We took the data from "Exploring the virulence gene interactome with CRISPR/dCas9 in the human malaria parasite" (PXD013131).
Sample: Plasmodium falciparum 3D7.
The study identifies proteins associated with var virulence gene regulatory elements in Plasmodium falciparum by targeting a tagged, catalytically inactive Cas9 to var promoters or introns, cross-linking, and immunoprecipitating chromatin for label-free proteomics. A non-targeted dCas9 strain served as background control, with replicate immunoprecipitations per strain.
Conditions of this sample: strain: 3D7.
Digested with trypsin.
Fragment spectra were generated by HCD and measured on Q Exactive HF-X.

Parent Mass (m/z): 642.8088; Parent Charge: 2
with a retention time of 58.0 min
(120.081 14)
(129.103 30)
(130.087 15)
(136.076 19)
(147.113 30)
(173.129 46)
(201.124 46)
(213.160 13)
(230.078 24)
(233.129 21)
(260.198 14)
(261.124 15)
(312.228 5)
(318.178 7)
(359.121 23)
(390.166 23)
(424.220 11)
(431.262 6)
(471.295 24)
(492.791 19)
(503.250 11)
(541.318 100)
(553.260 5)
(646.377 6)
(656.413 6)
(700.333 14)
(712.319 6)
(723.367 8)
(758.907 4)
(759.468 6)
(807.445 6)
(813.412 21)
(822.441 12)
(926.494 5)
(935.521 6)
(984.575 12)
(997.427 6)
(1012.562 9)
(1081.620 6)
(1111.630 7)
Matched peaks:
| m/z | ion |
|---|---|
| 147.113 | y(1) |
| 129.103 | y(1)-H2O |
| 230.078 | b(2) |
| 359.121 | b(3) |
| 813.412 | y(7) |
| 136.076 | imm(Y) |
| 130.087 | y(1)-NH3 |
| 700.333 | y(6) |
| 120.081 | imm(F) |
| 424.220 | y(4) |
| 926.494 | y(8) |
| 553.260 | y(5) |
Top hit: NDEIIFEGYGK
ID confidence: 99%
Molecular formula: C58H85N13O20 | Monoisotopic mass: 1283.6034 Da | Precursor error: -0.3 ppm | Matched intensity: 32% | Cleavages seen: 7 of 10 | Order taken from the database: N1-D2, G8-G10